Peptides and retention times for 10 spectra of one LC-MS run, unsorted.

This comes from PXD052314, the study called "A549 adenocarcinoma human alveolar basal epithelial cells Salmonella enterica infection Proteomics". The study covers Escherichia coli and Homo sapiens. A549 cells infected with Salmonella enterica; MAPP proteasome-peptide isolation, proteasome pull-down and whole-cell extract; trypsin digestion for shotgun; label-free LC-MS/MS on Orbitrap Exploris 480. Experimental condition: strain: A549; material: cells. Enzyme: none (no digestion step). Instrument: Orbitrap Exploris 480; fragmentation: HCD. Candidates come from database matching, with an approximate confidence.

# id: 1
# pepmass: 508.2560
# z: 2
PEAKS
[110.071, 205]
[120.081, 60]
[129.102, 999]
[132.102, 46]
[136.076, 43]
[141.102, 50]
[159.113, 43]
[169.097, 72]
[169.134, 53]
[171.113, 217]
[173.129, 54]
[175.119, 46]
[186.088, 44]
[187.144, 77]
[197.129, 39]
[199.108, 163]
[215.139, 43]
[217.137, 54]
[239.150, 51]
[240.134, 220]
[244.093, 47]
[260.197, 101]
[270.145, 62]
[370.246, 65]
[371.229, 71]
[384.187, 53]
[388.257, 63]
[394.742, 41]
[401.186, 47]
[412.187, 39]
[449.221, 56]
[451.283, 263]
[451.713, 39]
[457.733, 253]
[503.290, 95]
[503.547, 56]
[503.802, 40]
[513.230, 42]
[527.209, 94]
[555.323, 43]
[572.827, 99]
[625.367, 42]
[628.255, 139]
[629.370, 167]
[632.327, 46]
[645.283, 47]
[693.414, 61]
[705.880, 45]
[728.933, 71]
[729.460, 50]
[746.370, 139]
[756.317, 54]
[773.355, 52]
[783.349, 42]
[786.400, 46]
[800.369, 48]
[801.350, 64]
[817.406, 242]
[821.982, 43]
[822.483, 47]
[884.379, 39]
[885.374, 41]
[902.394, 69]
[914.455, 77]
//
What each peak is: 132.10 y_1+ +I | 260.20 y_2+ +K | 388.26 y_3+ +Q | 632.33 y_5+ +ED | 746.37 y_6+ +N | 817.41 y_7+ +A | 914.46 y_8+ +P | 457.73 y_8++ | 199.11 b_2+ +TP | 270.15 b_3+ +A | 384.19 b_4+ +N | 513.23 b_5+ +E | 628.26 b_6+ +D | 756.32 b_7+ +Q | 370.25 y_3-H2O+ | 371.23 y_3-NH3+ | 449.22 y_8-NH3++ | 171.11 a_2+ | 527.21 int PANED
Sequences that fit: {"TPANEDQKI": "confident, 99%"}
Elution time: 19.2 minutes

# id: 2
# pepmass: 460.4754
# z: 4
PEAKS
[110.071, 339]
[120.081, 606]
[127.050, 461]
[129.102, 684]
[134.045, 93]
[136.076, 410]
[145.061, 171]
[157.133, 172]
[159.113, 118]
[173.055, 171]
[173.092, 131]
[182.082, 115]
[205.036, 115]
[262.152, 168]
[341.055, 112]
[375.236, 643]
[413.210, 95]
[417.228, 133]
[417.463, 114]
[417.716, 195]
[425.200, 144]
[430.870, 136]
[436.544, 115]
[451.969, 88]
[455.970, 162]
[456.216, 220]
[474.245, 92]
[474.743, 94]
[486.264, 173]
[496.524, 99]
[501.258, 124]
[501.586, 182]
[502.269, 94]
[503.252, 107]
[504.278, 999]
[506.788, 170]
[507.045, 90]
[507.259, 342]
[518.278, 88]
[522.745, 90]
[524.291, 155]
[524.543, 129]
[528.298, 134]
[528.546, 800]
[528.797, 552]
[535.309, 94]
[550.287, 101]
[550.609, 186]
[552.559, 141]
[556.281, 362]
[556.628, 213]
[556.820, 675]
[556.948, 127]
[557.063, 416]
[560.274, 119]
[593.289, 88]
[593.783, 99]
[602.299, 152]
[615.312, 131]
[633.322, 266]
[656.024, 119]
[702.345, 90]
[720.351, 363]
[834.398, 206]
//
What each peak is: 262.15 y_2+ +RS | 375.24 y_3+ +L | 504.28 y_4+ +E | 633.32 y_5+ +E | 720.35 y_6+ +S | 834.40 y_7+ +N | 507.26 y_12+++ | 556.28 y_13+++ +F | 417.46 y_13++++ | 173.06 b_2+ +GD | 503.25 b_8++ | 560.27 b_9++ +N | 486.26 y_4-H2O+ | 615.31 y_5-H2O+ | 702.35 y_6-H2O+ | 145.06 a_2+ | 455.97 prec-H2O++++ | 456.22 prec-NH3++++ | 110.07 imm H | 120.08 imm F | 136.08 imm Y | 417.72 y_13++++ M+1
Sequences that fit: {"GDFHRTYKNSEELRS": "confident, 99%"}
Elution time: 19.5 minutes

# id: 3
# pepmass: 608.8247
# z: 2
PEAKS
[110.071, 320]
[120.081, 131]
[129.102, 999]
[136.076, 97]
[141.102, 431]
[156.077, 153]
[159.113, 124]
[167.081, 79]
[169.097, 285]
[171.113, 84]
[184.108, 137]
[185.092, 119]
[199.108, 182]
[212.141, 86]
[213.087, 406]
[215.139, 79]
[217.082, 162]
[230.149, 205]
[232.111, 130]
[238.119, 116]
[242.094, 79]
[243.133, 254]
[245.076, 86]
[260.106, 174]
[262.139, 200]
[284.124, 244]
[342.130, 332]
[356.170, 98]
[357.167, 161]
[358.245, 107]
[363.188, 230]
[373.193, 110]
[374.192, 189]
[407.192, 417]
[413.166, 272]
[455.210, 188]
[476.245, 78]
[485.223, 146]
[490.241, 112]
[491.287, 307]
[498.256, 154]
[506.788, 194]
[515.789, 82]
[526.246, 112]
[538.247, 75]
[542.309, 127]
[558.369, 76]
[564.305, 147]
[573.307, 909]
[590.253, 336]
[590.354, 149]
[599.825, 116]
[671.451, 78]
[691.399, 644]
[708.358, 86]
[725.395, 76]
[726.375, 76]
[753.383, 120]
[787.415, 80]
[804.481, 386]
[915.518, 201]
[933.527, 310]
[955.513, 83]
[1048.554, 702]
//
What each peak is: 262.14 y_2+ +KD | 363.19 y_3+ +T | 491.29 y_4+ +K | 590.35 y_5+ +V | 691.40 y_6+ +T | 804.48 y_7+ +L | 933.53 y_8+ +E | 1048.55 y_9+ +D | 573.31 y_10++ +P | 169.10 b_2+ +AP | 284.12 b_3+ +D | 413.17 b_4+ +E | 526.25 b_5+ +L | 726.38 b_7+ +TV | 955.51 b_9+ +KT | 542.31 b_10++ +K | 915.52 y_8-H2O+ | 564.31 y_10-H2O++ | 708.36 b_7-H2O+ | 141.10 a_2+ | 498.26 a_5+ | 599.83 prec-H2O++ | 185.09 int PD-CO | 212.14 int KT-H2O | 213.09 int PD | 215.14 int LT | 217.08 int DE-CO | 230.15 int KT | 243.13 int EL | 245.08 int DE | 342.13 int PDE | 358.25 int KTK
Sequences that fit: {"APDELTVKTKD": "confident, 99%"}
Elution time: 24.0 minutes

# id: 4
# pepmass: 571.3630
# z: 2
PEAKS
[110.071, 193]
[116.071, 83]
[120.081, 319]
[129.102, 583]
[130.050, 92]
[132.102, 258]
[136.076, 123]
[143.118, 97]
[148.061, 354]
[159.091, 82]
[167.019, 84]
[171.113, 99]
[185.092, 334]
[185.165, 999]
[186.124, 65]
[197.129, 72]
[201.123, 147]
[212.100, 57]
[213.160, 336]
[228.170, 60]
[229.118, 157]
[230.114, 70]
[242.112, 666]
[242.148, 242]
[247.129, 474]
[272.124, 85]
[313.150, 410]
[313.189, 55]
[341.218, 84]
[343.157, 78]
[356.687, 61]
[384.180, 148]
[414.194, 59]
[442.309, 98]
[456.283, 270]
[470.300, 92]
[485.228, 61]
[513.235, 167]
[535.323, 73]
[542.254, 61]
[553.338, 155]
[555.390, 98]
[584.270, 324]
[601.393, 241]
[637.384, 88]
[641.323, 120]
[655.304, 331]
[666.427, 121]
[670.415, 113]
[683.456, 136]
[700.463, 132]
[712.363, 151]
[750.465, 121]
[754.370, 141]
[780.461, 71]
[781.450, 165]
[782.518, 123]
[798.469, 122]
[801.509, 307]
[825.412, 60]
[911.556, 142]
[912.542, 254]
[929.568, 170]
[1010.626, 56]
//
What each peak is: 132.10 y_1+ +L | 247.13 y_2+ +D | 601.39 y_5+ +KLL | 700.46 y_6+ +V | 801.51 y_7+ +T | 929.57 y_8+ +Q | 213.16 b_2+ +VL | 341.22 b_3+ +Q | 782.52 b_7+ | 1010.63 b_9+ +LD | 229.12 y_2-H2O+ | 911.56 y_8-H2O+ | 912.54 y_8-NH3+ | 456.28 y_8-H2O++ | 185.17 a_2+ | 470.30 int KLLD
Sequences that fit: {"VLQTVKLLDL": "confident, 99%"}
Elution time: 74.5 minutes

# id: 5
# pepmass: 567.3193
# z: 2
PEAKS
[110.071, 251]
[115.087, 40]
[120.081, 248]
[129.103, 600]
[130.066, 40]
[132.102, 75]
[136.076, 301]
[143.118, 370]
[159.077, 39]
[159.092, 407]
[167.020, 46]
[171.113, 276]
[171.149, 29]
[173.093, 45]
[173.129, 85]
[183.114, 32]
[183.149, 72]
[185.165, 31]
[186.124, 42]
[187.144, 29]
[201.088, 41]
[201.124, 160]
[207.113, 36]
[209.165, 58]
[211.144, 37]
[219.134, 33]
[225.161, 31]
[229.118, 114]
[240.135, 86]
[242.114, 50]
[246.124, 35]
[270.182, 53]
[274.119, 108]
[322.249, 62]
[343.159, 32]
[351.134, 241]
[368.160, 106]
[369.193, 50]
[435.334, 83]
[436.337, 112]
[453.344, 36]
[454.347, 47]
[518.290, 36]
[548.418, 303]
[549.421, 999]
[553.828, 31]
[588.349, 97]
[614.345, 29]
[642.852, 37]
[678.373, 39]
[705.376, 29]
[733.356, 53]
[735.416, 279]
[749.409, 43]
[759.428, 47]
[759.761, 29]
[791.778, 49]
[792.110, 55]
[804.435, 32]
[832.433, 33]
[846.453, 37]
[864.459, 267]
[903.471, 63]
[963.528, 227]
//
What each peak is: 132.10 y_1+ +L | 588.35 y_5+ | 735.42 y_6+ +F | 864.46 y_7+ +E | 963.53 y_8+ +V | 171.11 b_2+ +AV | 270.18 b_3+ +V | 903.47 b_8+ | 846.45 y_7-H2O+ | 143.12 a_2+ | 120.08 imm F
Sequences that fit: {"AVVEFSRNVL": "confident, 99%"}
Elution time: 56.5 minutes

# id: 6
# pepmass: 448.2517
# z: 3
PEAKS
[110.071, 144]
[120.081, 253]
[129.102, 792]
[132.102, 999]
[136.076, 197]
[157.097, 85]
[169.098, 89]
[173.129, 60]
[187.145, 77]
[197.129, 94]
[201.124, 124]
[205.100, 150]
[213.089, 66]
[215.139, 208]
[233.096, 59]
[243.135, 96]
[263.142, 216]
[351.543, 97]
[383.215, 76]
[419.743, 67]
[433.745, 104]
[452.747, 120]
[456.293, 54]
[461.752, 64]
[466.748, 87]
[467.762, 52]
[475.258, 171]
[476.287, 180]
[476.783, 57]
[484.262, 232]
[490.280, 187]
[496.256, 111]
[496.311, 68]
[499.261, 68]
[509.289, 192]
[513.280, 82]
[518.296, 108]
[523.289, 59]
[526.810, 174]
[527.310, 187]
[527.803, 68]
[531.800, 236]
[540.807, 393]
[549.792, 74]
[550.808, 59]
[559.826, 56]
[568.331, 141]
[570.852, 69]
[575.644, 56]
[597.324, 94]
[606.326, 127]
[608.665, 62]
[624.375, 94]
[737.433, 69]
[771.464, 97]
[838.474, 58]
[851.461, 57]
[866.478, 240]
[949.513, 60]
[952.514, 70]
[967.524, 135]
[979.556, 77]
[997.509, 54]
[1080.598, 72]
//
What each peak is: 132.10 y_1+ +L | 263.14 y_2+ +M | 606.33 y_5+ +EIT | 496.26 b_4+ | 737.43 b_6+ +KL | 866.48 b_7+ +E | 433.75 b_7++ | 979.56 b_8+ +I | 490.28 b_8++ | 1080.60 b_9+ +T | 540.81 b_9++ | 967.52 y_8-NH3+ | 484.26 y_8-NH3++ | 531.80 b_9-H2O++ | 597.32 b_10-H2O++ | 838.47 a_7+ | 110.07 imm H
Sequences that fit: {"KTEHKLEITML": "confident, 99%"}
Elution time: 45.4 minutes

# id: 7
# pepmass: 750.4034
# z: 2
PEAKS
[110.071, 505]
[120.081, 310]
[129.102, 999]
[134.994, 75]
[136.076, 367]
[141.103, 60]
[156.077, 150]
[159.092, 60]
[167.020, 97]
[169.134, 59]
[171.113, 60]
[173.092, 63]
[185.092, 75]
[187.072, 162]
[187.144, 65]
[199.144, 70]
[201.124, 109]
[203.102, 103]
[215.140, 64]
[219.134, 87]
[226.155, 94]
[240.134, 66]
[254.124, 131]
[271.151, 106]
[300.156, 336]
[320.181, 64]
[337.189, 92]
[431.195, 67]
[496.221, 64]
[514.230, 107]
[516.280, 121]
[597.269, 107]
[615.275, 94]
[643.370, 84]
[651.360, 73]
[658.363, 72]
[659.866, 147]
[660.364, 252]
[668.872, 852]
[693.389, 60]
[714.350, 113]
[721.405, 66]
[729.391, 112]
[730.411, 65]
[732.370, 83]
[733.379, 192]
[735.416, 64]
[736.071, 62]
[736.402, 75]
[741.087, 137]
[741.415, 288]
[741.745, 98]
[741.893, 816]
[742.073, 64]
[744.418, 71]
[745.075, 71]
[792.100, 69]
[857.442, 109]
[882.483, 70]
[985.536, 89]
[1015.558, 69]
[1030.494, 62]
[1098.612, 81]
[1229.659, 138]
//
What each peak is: 857.44 y_6+ | 985.54 y_7+ +K | 1098.61 y_8+ +L | 1229.66 y_9+ +M | 693.39 y_10++ +R | 271.15 b_2+ +NR | 643.37 b_5+ +MLK | 1015.56 b_8+ +QML | 659.87 b_10++ +FR | 254.12 b_2-NH3+ | 651.36 b_10-NH3++ | 741.89 prec-NH3++ | 120.08 imm F | 136.08 imm Y
Sequences that fit: {"NRMLKQMLFRY": "confident, 99%"}
Elution time: 49.9 minutes

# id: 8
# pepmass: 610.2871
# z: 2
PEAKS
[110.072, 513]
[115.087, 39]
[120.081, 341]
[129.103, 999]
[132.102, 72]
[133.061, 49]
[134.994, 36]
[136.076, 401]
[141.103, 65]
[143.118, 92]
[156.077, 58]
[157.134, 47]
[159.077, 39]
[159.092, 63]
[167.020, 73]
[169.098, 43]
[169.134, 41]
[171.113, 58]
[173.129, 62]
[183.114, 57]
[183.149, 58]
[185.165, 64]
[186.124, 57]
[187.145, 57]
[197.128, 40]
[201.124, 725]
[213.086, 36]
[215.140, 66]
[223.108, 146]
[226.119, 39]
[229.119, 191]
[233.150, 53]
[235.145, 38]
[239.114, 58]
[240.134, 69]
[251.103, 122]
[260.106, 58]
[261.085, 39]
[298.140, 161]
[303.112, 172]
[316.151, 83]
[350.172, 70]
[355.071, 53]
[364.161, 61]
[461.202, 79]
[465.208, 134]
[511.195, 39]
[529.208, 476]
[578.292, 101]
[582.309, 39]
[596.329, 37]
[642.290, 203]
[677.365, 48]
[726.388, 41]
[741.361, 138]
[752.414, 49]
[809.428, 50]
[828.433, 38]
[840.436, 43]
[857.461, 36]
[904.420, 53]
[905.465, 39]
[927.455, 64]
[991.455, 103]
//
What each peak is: 303.11 y_2+ +HM[+15.9949] | 529.21 y_4+ +PE | 642.29 y_5+ +L | 741.36 y_6+ +V | 904.42 y_7+ +Y | 991.46 y_8+ +S | 229.12 b_2+ +DI | 316.15 b_3+ +S | 239.11 y_2-CH4SO+ | 465.21 y_4-CH4SO+ | 511.20 y_4-H2O+ | 578.29 y_5-CH4SO+ | 677.37 y_6-CH4SO+ | 927.46 y_8-CH4SO+ | 298.14 b_3-H2O+ | 461.20 b_4-H2O+ | 201.12 a_2+ | 223.11 int SY-CO | 251.10 int SY | 350.17 int SYV | 364.16 int PEH | 110.07 imm H | 136.08 imm Y
Sequences that fit: {"DISYVLPEHM[+15.9949]": "confident, 98%"}
Elution time: 51.1 minutes

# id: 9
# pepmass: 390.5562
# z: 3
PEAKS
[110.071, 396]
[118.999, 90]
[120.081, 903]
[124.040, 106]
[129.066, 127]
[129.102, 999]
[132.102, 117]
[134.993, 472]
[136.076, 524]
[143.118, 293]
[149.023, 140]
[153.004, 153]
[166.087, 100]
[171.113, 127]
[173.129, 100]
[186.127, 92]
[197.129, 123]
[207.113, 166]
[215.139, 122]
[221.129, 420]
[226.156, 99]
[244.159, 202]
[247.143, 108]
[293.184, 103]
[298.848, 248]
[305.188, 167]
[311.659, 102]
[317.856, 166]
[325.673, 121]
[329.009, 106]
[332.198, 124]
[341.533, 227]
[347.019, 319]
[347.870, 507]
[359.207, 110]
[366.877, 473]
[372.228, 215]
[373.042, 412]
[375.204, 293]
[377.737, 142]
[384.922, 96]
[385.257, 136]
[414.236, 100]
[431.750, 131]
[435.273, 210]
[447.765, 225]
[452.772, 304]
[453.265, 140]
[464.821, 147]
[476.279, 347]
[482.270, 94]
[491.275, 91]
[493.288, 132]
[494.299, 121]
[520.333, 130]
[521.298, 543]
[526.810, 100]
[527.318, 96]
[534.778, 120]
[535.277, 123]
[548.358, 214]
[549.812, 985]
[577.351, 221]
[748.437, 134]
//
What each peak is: 166.09 y_1+ +F | 435.27 y_3+ +LR | 548.36 y_4+ +L | 748.44 y_6+ +AE | 452.77 y_7++ +R | 521.30 y_8++ +H | 347.87 y_8+++ | 549.81 y_9++ +G | 366.88 y_9+++ | 129.07 b_2+ +AG | 311.66 b_6++ | 110.07 imm H | 120.08 imm F
Sequences that fit: {"AGHRAELLRF": "confident, 99%"}
Elution time: 38.6 minutes

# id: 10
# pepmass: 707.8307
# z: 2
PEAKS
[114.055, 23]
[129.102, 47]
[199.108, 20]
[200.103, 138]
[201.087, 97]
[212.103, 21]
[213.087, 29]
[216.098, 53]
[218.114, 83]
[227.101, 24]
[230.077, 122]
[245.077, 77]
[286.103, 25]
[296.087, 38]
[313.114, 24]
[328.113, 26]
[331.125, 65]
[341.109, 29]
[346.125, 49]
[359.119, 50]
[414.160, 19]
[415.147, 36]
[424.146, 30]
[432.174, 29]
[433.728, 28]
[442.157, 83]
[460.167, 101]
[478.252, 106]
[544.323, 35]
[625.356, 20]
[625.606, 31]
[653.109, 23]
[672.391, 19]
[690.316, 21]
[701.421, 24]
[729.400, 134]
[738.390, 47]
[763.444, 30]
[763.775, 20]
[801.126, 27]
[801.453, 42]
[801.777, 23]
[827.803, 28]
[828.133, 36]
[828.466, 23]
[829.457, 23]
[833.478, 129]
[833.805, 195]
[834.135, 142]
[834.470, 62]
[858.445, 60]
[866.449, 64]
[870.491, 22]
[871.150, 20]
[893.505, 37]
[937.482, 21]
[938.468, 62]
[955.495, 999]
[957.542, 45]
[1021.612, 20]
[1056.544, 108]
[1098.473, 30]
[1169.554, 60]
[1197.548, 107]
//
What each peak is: 218.11 y_2+ +QA | 544.32 y_5+ +RAV | 729.40 y_7+ +GQ | 858.45 y_8+ +E | 955.50 y_9+ +P | 478.25 y_9++ | 1056.54 y_10+ +T | 230.08 b_3+ +GGD | 359.12 b_4+ +E | 460.17 b_5+ +T | 1098.47 b_11+ | 1197.55 b_12+ +V | 200.10 y_2-H2O+ | 201.09 y_2-NH3+ | 937.48 y_9-H2O+ | 938.47 y_9-NH3+ | 341.11 b_4-H2O+ | 442.16 b_5-H2O+ | 331.13 a_4+ | 432.17 a_5+ | 1169.55 a_12+ | 199.11 int TP | 227.10 int PE | 245.08 int DE | 328.11 int DET-H2O | 346.13 int DET
Sequences that fit: {"GGDETPEGQRAVQA": "confident, 99%"}
Elution time: 21.5 minutes